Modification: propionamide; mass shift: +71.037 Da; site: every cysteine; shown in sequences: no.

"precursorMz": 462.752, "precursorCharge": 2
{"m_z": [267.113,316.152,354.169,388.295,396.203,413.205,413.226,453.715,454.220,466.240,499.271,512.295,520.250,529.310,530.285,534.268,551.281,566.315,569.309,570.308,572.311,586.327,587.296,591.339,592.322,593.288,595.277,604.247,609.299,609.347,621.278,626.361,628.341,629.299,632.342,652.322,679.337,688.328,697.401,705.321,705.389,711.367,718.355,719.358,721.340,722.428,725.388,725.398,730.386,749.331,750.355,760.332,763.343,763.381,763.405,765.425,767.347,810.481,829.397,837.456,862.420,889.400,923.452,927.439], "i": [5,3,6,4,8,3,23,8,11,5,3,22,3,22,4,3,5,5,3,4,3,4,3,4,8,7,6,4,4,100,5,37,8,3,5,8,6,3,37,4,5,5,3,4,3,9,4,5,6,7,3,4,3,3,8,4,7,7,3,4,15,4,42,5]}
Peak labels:
  413.226 y3
  512.295 y4
  609.347 y5
  722.428 y6
  837.456 y7
  316.152 b3
  413.205 b4
  396.203 y3-NH3
  591.339 y5-H2O
  592.322 y5-NH3
Suggested sequence: SDLPVHTR
How sure: confident, 99%
Calculated monoisotopic mass: 923.4825 Da
Intensity explained: 32%
Bonds covered: 5 of 7
Species: Homo sapiens
Precursor neutral mass: 923.489 Da

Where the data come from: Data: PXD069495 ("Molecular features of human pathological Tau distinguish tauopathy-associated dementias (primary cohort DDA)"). Source species: Homo sapiens. The proteins were cleaved with trypsin. Instrument: timsTOF Pro.